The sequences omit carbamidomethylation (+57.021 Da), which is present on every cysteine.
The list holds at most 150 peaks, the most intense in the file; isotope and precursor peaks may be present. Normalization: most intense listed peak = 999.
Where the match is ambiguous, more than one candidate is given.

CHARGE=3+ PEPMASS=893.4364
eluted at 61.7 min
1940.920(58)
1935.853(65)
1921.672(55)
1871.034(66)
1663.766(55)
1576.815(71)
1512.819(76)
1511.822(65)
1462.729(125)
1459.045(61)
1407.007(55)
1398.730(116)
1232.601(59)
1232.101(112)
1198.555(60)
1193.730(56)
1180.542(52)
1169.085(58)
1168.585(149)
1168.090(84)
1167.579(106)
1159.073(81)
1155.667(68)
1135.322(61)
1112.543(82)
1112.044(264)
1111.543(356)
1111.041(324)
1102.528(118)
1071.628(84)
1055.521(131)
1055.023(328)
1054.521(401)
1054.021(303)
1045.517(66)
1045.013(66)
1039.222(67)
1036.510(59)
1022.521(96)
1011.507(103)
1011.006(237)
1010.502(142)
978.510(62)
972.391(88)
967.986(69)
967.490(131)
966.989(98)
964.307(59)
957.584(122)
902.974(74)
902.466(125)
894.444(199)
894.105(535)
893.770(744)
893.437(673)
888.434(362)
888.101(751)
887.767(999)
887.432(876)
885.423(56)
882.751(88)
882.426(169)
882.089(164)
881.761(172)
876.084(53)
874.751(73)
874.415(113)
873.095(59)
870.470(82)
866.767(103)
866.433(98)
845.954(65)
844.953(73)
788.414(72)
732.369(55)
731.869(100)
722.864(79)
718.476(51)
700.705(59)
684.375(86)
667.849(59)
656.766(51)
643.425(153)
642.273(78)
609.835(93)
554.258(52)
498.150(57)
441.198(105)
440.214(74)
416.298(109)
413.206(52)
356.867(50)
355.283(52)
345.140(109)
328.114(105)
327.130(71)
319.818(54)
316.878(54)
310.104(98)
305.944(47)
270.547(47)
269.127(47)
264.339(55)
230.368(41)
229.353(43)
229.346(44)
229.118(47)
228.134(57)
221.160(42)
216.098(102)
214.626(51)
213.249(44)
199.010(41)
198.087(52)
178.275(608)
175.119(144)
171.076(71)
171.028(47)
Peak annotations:
  175.119 y1 +R
  416.298 y3 +LK
  643.425 y5 +QV
  957.584 y8 +SNL
  1071.628 y9 +N
  609.835 y10^2 +M(+15.99)
  1462.729 y12 +ED
  731.869 y12^2
  788.414 y13^2 +L
  844.953 y14^2 +I
  902.466 y15^2 +D
  966.989 y16^2 +E
  1010.502 y17^2 +S
  1054.021 y18^2 +S
  1111.041 y19^2 +N
  1167.579 y20^2 +L
  1232.101 y21^2 +E
  216.098 b2 +QS
  345.140 b3 +E
  1398.730 y12-64
  722.864 y12-18^2
  1511.822 y13-64
  870.470 y15-64^2
  978.510 y17-64^2
  1045.013 y18-18^2
  1102.528 y19-17^2
  1159.073 y20-17^2
  198.087 b2-18
  327.130 b3-18
  328.114 b3-17
  440.214 b4-18
  441.198 b4-17
  554.258 b5-18
  642.273 b6-17
  972.391 b9-18
  1198.555 b11-18
  887.432 parent-18^3
  893.437 parent^3
  228.134 int LN
  229.118 int DI
  732.369 y12^2 M+1
  887.767 parent-18^3 M+1
  888.101 parent-18^3 M+2
  888.434 parent-18^3 M+3
  893.770 parent^3 M+1
  894.105 parent^3 M+2
  894.444 parent^3 M+3
  902.974 y15^2 M+1
  967.490 y16^2 M+1
  967.986 y16^2 M+2
  1011.006 y17^2 M+1
  1011.507 y17^2 M+2
  1045.517 y18-18^2 M+1
  1054.521 y18^2 M+1
  1055.023 y18^2 M+2
  1055.521 y18^2 M+3
  1111.543 y19^2 M+1
  1112.044 y19^2 M+2
  1112.543 y19^2 M+3
  1168.090 y20^2 M+1
  1168.585 y20^2 M+2
  1169.085 y20^2 M+3
  1232.601 y21^2 M+1
  1512.819 y13-64 M+1
Shortlist:
1. QSELNSSEDILEDM(+15.99)NSNLQVLKR (prob. 99%)
Formula: C109H184N32O44S
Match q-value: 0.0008
Observed mass: 2677.287 Da

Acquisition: Sample: Saccharomyces cerevisiae. Conditions of this sample: material: purified proteins (cohesin, Tof1-Csm3, Chl1); treatment: with Mrc1; extract: size exclusion chromatography crosslink enrichment; fraction: SEC fraction 7. Proteins were digested with trypsin. Spectra from Orbitrap Fusion Lumos.